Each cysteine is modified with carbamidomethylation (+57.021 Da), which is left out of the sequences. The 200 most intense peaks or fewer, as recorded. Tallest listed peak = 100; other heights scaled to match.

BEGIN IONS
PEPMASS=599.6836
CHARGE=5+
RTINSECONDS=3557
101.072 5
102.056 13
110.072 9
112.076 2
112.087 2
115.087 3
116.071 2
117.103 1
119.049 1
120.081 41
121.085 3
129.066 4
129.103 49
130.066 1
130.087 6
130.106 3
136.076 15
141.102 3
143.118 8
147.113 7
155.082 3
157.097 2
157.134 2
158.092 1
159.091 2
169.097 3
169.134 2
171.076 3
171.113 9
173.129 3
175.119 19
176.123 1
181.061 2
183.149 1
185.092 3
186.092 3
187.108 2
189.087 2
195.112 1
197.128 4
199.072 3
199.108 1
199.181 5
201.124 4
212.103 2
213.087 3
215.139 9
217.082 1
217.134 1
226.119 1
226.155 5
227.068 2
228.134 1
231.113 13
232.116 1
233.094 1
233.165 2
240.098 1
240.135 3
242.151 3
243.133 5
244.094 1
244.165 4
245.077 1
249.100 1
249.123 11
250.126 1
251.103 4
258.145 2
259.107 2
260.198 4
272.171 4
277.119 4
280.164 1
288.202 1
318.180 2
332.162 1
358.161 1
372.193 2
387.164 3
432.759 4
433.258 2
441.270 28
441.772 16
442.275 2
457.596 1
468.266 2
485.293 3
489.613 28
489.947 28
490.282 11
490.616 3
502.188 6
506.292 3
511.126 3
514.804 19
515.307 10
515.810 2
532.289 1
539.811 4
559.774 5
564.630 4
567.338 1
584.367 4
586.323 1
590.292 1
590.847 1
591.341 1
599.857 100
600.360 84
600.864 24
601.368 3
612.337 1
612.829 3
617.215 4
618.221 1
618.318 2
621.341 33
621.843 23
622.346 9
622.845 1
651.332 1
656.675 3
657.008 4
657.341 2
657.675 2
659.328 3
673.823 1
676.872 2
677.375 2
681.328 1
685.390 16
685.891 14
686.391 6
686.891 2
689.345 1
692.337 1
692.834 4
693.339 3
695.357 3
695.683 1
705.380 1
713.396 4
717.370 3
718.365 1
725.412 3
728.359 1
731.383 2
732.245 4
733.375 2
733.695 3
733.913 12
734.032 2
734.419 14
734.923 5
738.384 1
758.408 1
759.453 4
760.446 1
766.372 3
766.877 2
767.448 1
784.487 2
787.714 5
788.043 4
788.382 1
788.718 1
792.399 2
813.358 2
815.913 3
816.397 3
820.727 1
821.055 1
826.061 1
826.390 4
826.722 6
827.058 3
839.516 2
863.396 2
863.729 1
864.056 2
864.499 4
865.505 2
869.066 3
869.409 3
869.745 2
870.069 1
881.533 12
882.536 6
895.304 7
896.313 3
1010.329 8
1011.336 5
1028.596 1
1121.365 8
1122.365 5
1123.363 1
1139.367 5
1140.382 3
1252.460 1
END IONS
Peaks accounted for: 175.119 y1 +R, 759.453 y7, 539.811 y9++ +YR, 621.341 y10++ +Y, 685.390 y11++ +K, 733.913 y12++ +P, 489.613 y12+++, 656.675 y16+++, 787.714 y19+++ +YDD, 826.061 y20+++ +D, 869.066 y21+++ +E, 277.119 b2 +EF, 158.092 y1-NH3, 612.337 y10-H2O++, 612.829 y10-NH3++, 676.872 y11-NH3++, 259.107 b2-H2O, 372.193 b3-H2O, 102.056 a1, 249.123 a2, 358.161 internal-LED, 387.164 internal-DDR, 502.188 internal-DDDR, 101.072 Q immonium, 112.087 R-NH3 immonium, 120.081 F immonium, 136.076 Y immonium, 121.085 F immonium isotope, 176.123 y1 isotope, 250.126 a2 isotope, 489.947 y12+++ isotope, 490.282 y12+++ 2nd isotope, 490.616 y12+++ 3rd isotope, 621.843 y10++ isotope, 622.346 y10++ 2nd isotope, 622.845 y10++ 3rd isotope, 657.008 y16+++ isotope, 657.341 y16+++ 2nd isotope, 657.675 y16+++ 3rd isotope, 677.375 y11-NH3++ isotope, 685.891 y11++ isotope, 686.391 y11++ 2nd isotope, 686.891 y11++ 3rd isotope, 734.419 y12++ isotope, 734.923 y12++ 2nd isotope, 788.043 y19+++ isotope, 788.382 y19+++ 2nd isotope, 788.718 y19+++ 3rd isotope
Proposed peptide: EFLEDYDDDRDDPKYYRGSALQKR
Probability correct: 90%
Calculated monoisotopic mass: 2993.3791 Da; Explained intensity: 34%; Cleavages seen: 11 of 23; Protein match: RNA-binding protein 25 (RBM25, P49756); Protein positions: 498-521; Organism: Homo sapiens; Measured neutral mass: 2993.382 Da; Stretches of unproven order: E1-F2, Y6-D8, D9-D12, Y16-R17, G18-K23

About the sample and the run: The analysed material came from Homo sapiens. Sample details: material: peripheral blood mononuclear cells; treatment: untreated control; extract: nuclear proteins; method: Q Exactive LC-MS/MS. Protease used: trypsin. Method used for fragmentation: HCD.